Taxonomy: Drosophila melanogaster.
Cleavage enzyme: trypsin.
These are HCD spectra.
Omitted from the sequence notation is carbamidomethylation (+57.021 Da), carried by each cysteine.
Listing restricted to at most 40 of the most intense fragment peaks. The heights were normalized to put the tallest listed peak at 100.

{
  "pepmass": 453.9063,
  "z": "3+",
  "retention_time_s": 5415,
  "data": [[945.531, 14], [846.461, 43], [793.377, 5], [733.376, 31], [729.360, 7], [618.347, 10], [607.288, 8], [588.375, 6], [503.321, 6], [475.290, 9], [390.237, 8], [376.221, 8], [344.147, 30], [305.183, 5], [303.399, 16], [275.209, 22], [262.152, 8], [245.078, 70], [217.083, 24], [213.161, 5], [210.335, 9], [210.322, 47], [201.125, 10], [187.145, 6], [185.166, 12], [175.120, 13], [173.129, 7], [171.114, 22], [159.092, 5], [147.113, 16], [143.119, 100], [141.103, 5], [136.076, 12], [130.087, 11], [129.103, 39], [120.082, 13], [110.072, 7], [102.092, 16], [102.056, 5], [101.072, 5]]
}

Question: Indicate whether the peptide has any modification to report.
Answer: None.

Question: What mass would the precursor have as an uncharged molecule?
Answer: From (m/z − 1.00728) × 3 we get 1358.697 Da.

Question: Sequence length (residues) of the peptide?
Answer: 12 residues long.

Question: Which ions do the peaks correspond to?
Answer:
| m/z | ion |
|---|---|
| 102.056 | immonium E |
| 129.103 | y1-H2O |
| 130.087 | y1-NH3 |
| 143.119 | a2 |
| 147.113 | y1 |
| 171.114 | b2 |
| 185.166 | internal VL-CO |
| 213.161 | internal VL |
| 217.083 | internal DE-CO |
| 245.078 | internal DE |
| 275.209 | y2 |
| 344.147 | internal VDE |
| 390.237 | y3 |
| 503.321 | y4 |
| 618.347 | y5 |
| 733.376 | y6 |
| 846.461 | y7 |
| 945.531 | y8 |

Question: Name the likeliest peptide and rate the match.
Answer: AVDEVLDDIDKK
How sure: near certain, 99%

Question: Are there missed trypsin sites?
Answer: Uncut after K11; total 1.

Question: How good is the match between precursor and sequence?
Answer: The theoretical m/z is 453.9049, which gives an error of +3.0 ppm.

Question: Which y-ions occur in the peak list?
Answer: y1, y2, y3, y4, y5, y6, y7 and y8.

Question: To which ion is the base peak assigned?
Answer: m/z 143.119 is identified as a2, representing the first 2 residues (AV), charge 1+, minus CO.